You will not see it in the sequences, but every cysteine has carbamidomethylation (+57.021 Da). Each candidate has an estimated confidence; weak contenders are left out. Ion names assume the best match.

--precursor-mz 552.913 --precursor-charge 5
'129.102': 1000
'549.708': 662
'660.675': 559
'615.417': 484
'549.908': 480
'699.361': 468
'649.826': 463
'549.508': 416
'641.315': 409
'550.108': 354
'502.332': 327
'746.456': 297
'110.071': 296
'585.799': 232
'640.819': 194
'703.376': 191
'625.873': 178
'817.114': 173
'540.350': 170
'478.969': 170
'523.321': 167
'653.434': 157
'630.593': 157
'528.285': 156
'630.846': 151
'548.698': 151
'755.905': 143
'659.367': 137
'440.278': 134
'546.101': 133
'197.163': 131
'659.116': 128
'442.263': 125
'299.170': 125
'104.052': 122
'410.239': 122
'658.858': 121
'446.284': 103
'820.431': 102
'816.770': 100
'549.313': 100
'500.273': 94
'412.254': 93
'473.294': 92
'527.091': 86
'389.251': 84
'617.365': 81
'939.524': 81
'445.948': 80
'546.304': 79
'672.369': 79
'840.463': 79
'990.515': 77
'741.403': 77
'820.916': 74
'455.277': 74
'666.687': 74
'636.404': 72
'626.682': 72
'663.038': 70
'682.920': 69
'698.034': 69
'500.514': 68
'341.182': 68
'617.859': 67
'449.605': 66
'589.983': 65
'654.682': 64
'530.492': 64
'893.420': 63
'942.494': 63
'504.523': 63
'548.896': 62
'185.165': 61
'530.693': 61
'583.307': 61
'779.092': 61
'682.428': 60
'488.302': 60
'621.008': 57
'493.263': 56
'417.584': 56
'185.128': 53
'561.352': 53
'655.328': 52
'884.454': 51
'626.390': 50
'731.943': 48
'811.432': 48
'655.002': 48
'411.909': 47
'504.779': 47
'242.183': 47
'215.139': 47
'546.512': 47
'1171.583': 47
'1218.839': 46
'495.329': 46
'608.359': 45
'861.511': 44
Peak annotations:
- 389.251: y3 +RTL
- 502.332: y4 +I
- 615.417: y5 +I
- 746.456: y6 +M
- 442.263: y7++ +H
- 528.285: y9++ +GD
- 585.799: y10++ +D
- 649.826: y11++ +Q
- 699.361: y12++ +V
- 755.905: y13++ +I
- 820.431: y14++ +E
- 589.983: y15+++ +K
- 990.515: y17++ +PD
- 660.675: y17+++
- 703.376: y18+++ +K
- 816.770: y21+++ +NLL
- 840.463: y22+++ +A
- 242.183: b2 +KI
- 540.350: b5 +ANL
- 653.434: b6 +L
- 561.352: b10++
- 625.873: b11++ +E
- 417.584: b11+++
- 682.428: b12++ +I
- 455.277: b12+++
- 731.943: b13++ +V
- 488.302: b13+++
- 939.524: b17++
- 626.682: b17+++
- 672.369: b18+++ +H
- 215.139: y2-H2O
- 640.819: y11-H2O++
- 641.315: y11-NH3++
- 811.432: y14-H2O++
- 410.239: b4-NH3
- 523.321: b5-NH3
- 636.404: b6-NH3
- 617.365: b11-NH3++
- 549.313: prec-H2O^5
- 549.508: prec-NH3^5
- 185.128: int IA
- 299.170: int IAN
- 341.182: int KPD
- 412.254: int IANL
- 583.307: int PDKEI
- 104.052: immonium M
- 110.071: immonium H
- 549.708: prec-NH3^5 isotope
- 549.908: prec-NH3^5 2nd isotope
- 550.108: prec-NH3^5 3rd isotope
Candidate peptides:
1. KIANLLKPDKEIVQDGDHMIIRTL (prob. 99%)
Modified residues: none
Molecular formula: C122H210N34O36S
Monoisotopic mass: 2759.5368 Da
Explained intensity: 64%
Bond coverage: 17 of 23
Measured neutral mass: 2759.529 Da
Order not fixed by the main ion series: K1-I2, N4-L5, P8-D9, G16-D17, R22-L24

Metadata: The sample derives from Homo sapiens. MS2 fragmentation method: HCD.